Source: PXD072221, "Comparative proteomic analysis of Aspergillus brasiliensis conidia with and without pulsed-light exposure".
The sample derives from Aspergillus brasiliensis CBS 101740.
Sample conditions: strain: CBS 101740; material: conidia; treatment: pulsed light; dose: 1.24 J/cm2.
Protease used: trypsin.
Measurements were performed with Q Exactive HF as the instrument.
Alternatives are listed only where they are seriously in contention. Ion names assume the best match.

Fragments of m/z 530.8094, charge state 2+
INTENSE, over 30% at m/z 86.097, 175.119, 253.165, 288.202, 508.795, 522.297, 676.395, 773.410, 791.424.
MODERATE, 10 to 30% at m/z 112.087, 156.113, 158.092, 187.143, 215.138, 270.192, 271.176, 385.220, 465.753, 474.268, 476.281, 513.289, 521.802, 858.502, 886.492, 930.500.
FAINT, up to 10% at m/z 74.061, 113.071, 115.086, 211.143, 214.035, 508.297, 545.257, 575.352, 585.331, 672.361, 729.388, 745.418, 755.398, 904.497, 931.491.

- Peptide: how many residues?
  Number of residues: 9.

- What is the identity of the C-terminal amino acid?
  Arginine [R].

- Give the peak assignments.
  175.119 y1 +R
288.202 y2 +L
476.281 y4 +ST
575.352 y5 +V
676.395 y6 +T
791.424 y7 +D
474.268 y8^2 +R
270.192 b2 +LR
385.220 b3 +D
585.331 b5 +TV
672.361 b6 +S
773.410 b7 +T
886.492 b8 +L
158.092 y1-17
271.176 y2-17
930.500 y8-17
465.753 y8-17^2
253.165 b2-17
755.398 b7-18
745.418 a7
858.502 a8
521.802 prec-18^2
522.297 prec-17^2
187.143 int. TL-28
215.138 int. TL
74.061 imm T
86.097 imm L/I
112.087 imm R-17

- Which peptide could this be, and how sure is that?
  LRDTVSTLR 0.99

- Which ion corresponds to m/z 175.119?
  The identity of the m/z 175.119 peak is y1: the last residue (R), charge 1+.

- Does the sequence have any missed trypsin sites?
  The peptide has 1, after R2.

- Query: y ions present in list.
  y1, y2, y4, y5, y6, y7 and y8.